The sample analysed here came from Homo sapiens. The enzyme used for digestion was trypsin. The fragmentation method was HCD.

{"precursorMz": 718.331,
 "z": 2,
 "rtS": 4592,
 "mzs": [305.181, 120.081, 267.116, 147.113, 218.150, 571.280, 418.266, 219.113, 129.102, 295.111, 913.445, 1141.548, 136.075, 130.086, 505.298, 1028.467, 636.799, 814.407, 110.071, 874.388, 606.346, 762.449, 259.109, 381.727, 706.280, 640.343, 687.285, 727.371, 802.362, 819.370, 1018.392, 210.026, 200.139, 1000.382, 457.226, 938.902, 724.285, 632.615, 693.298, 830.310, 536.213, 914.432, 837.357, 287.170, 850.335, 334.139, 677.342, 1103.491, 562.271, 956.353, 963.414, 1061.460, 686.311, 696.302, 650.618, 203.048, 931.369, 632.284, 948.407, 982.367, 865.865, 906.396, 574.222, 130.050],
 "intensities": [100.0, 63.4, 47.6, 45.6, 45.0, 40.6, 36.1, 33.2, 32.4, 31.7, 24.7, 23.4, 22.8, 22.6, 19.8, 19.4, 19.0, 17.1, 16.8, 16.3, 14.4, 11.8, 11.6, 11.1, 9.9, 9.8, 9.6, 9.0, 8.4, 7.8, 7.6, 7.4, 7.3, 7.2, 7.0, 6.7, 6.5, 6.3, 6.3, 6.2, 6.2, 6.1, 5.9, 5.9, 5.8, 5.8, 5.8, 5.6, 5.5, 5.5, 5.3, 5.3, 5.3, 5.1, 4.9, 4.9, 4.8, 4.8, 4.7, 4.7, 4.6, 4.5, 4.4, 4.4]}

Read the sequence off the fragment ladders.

From precursor m/z 718.331 and charge 2+, the neutral mass comes to 1434.647 Da.

y ladder as read from the C-terminus, with water plus a proton (19.018) as the base:
y1 147.113: +128.095 = K
y2 218.150: +71.037 = A
y3 305.181: +87.031 = S
y4 418.266: +113.085 = L/I
y5 505.298: +87.032 = S
y6 606.346: +101.048 = T
y7 762.449: +156.103 = R
y8 913.445: +150.996 = C(+47.98)
y9 1028.467: +115.022 = D
y10 1141.548: +113.081 = L/I
The last y ion falls 294.11 short of MH+, which corresponds to a gap that fits F + M(+15.99), or M + Y (order open)

The b series goes from the N-terminus, and its starting value is a proton (1.007):
b2 295.111: +294.104 = a gap that fits F + M(+15.99), or M + Y (order open)
b ion 830.310: +535.199 = an unread stretch
b ion 931.369: +101.059 = T
b ion 1018.392: +87.023 = S

Reading, N- to C-terminus: (294.104 Da)LDC(triox)RTSLSAK (unresolved stretches are given as masses). L is written for L/I.

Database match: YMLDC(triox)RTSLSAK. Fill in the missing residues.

The gap of 294.104 is YM, calculated 294.104.
Its calculated mass is 1434.648 Da, and the precursor gives 1434.647.

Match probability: 90%
Identified fragments: 129.102 y1-H2O, 130.086 y1-NH3, 136.075 imm. Y, 147.113 y1, 200.139 y2-H2O, 218.150 y2, 267.116 a2, 287.170 y3-H2O, 295.111 b2, 305.181 y3, 381.727 y7^2, 418.266 y4, 457.226 y8^2, 505.298 y5, 536.213 int LDC(triox)R, 562.271 y10-H2O^2, 571.280 y10^2, 606.346 y6, 636.799 y11^2, 762.449 y7, 830.310 b6, 913.445 y8, 931.369 b7, 1000.382 b8-H2O, 1018.392 b8, 1028.467 y9, 1141.548 y10